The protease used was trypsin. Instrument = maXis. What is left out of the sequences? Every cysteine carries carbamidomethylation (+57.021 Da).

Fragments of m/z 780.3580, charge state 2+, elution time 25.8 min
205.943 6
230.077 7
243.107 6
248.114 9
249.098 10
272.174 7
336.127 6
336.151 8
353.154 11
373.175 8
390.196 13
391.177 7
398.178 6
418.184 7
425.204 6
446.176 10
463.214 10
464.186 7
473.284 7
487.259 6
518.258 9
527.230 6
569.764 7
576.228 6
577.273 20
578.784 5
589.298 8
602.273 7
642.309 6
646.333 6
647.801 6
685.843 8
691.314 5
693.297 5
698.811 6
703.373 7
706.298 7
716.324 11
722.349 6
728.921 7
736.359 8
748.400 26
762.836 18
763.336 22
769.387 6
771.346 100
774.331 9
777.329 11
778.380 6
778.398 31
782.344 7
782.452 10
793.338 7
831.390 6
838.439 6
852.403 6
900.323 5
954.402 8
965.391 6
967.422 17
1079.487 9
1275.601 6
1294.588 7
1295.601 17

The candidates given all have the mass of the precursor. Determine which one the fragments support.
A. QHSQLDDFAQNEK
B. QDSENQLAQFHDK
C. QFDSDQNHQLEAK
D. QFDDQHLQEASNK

Result: A, QHSQLDDFAQNEK. Matched b and y ions: 9 for A, 1 for B, 1 for C and 1 for D.

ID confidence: high, 99%
Fragment assignments:
390.196,y3 +NEK
518.258,y4 +Q
589.298,y5 +A
736.359,y6 +F
1079.487,y9 +LDD
1294.588,y11 +SQ
647.801,y11(2+)
716.324,y12(2+) +H
353.154,b3 +QHS
373.175,y3-17
248.114,b2-18
249.098,b2-17
336.127,b3-17
463.214,b4-18
464.186,b4-17
577.273,b5-17
691.314,b6-18
954.402,b8-17
771.346,precursor-18(2+)
243.107,int(QN)